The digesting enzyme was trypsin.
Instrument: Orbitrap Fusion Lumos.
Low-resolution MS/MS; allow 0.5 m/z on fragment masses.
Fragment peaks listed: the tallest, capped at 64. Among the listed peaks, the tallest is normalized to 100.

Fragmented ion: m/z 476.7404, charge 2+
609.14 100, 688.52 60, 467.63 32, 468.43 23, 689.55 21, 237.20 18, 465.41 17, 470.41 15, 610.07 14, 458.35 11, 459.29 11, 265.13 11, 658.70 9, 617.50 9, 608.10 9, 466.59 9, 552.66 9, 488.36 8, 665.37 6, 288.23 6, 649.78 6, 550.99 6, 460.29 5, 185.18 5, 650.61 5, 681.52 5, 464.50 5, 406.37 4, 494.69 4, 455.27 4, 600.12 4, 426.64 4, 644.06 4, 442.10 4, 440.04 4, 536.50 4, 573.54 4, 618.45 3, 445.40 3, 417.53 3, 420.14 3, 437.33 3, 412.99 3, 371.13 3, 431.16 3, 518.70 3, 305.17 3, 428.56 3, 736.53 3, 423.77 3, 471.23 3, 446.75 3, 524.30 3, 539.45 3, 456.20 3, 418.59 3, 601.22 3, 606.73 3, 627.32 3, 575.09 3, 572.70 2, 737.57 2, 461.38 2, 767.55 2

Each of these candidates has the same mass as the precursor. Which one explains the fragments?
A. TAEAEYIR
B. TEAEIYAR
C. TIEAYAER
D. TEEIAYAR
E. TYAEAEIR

TYAEAEIR (E). b and y ions matched to peaks: 3 for A, 2 for B, 4 for C, 1 for D and 10 for E.

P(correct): 99%
Annotated peaks: 237.20 -> a2, 265.13 -> b2, 288.23 -> y2, 465.41 -> b4, 467.63 -> p-H2O(2+), 470.41 -> y4-H2O, 471.23 -> y4-H2O M+1, 488.36 -> y4, 617.50 -> y5, 618.45 -> y5 M+1, 665.37 -> b6, 688.52 -> y6, 689.55 -> y6 M+1